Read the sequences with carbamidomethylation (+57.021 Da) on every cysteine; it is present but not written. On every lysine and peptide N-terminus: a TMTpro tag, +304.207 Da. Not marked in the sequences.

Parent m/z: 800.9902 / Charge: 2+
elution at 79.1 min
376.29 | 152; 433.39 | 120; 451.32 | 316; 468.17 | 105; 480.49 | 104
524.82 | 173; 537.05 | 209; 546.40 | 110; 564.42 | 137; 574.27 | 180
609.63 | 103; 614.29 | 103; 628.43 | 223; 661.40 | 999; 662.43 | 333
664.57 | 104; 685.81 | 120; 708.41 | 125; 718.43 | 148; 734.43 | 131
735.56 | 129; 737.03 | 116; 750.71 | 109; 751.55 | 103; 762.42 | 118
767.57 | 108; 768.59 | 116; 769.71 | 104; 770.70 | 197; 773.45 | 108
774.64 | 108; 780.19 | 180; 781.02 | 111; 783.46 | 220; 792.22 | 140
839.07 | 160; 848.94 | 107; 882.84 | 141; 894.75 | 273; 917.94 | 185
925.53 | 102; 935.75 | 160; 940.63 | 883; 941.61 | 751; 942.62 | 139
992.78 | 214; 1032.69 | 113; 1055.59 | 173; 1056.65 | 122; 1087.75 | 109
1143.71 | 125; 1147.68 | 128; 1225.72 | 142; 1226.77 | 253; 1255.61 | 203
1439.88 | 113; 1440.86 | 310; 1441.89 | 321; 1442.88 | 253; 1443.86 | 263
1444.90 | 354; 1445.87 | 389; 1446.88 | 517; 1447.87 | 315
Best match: AGLN(deam)GLQLAVLAR
Probability correct: 99%
Modifications: deamidation on N4; Share of listed intensity explained: 27%; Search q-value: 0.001; Protein match: ATPase WRNIP1 (WRNIP1, Q96S55); Position in protein: 442-454; Order not shown by the fragments: Q7-A9, V10-R13
Peak identities: 661.40 is b(4) | 940.63 is y(9) | 662.43 is b(4) iso1 | 770.70 is y(7) | 1055.59 is y(10) or b(8)-17 | 376.29 is b(1) | 718.43 is b(5) | 1225.72 is y(12) | 792.22 is prec-18^2 | 1143.71 is b(9) | 433.39 is b(2) | 546.40 is b(3)

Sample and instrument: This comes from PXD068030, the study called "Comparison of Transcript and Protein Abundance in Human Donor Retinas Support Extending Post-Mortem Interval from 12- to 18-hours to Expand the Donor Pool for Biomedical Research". Species of origin: Homo sapiens. The sample: material: retina (macular punch inferior to fovea); mixed in multiplex: post-mortem interval 12 h and 18 h, 7 donors; fraction: high pH fraction 30% acetonitrile. Digest: trypsin. The spectra come from Orbitrap Eclipse, and fragmentation was by CID. Fragment tolerance: 0.5 m/z.